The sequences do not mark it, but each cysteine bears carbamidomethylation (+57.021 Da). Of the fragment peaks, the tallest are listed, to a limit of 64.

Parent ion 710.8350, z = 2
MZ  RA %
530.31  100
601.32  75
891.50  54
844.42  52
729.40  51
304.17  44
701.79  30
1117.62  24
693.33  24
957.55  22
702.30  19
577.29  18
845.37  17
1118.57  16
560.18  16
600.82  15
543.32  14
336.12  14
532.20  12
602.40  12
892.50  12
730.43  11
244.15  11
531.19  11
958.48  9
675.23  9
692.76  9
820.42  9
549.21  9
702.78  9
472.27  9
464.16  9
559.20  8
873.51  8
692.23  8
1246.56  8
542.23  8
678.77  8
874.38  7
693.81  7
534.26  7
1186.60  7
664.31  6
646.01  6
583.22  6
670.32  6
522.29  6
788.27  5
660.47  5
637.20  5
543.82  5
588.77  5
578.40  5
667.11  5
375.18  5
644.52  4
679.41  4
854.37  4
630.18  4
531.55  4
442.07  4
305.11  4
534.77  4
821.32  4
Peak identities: 304.17 = y2 +ER, 530.31 = y4 +PE, 601.32 = y5 +A, 729.40 = y6 +K, 844.42 = y7 +D, 957.55 = y8 +I, 543.32 = y9^2 +Q, 600.82 = y10^2 +D, 336.12 = b3 +GYD, 464.16 = b4 +Q, 577.29 = b5 +I, 692.23 = b6 +D, 820.42 = b7 +K, 891.50 = b8 +A, 1117.62 = b10 +PE, 1246.56 = b11 +E, 583.22 = y5-H2O, 534.26 = y9-H2O^2, 559.20 = b5-H2O, 560.18 = b5-NH3, 675.23 = b6-NH3, 873.51 = b8-H2O, 549.21 = a5, 664.31 = a6, 701.79 = precursor-H2O^2, 531.19 = y4+i, 578.40 = b5+i, 602.40 = y5+i, 730.43 = y6+i, 821.32 = b7+i, 845.37 = y7+i, 892.50 = b8+i, 958.48 = y8+i, 1118.57 = b10+i
Candidate sequences:
1. GYDQIDKAPEER 99%
Mods: none; Bond coverage: 9 of 11; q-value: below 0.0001; Organism: Prymnesium parvum

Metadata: The sample analysed here came from Prymnesium parvum. Sample conditions: strain: 12B1; material: lyophilized cell pellet; extract: tryptic peptides (urea/SDS lysate). The digesting enzyme was trypsin. Instrument and fragmentation method: Orbitrap Fusion, CID. MS2 resolution: low (0.5 m/z tolerance).